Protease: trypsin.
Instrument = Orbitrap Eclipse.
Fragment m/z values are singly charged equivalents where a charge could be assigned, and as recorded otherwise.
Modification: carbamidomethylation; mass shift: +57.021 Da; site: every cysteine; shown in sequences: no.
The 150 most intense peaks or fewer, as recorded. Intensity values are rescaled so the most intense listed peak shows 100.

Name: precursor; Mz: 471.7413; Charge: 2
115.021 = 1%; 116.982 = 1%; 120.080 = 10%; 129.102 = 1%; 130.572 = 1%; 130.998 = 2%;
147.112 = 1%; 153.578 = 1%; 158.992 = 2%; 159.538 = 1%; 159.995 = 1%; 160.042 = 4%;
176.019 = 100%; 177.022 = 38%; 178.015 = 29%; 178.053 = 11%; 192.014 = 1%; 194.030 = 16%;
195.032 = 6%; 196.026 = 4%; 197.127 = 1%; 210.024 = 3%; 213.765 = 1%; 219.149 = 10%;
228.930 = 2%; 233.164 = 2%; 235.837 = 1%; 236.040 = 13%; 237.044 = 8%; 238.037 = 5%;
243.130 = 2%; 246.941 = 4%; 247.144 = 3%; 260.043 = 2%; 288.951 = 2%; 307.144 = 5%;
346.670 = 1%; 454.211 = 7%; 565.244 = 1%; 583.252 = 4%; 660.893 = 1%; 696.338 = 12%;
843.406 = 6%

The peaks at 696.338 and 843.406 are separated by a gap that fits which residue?
It works out to 147.068, which fits phenylalanine (F) (residue mass 147.068).

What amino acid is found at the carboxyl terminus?
Lysine (K)

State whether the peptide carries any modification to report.
None to report.

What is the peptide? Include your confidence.
VFLEFCK 99%

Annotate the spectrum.
120.08 -> Imm-F, 129.10 -> y(1)-H2O, 147.11 -> y(1), 219.15 -> a(2), 247.14 -> b(2), 307.14 -> y(2), 454.21 -> y(3), 565.24 -> y(4)-H2O, 583.25 -> y(4), 696.34 -> y(5), 843.41 -> y(6)

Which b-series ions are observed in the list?
b2.

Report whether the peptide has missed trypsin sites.
No missed cleavages.

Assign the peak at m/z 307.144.
m/z 307.144 corresponds to y(2), i.e. the last 2 residues (CK), charge 1+.

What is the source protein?
Helicase MOV-10 (MOV10, Q9HCE1), residues 933 to 939.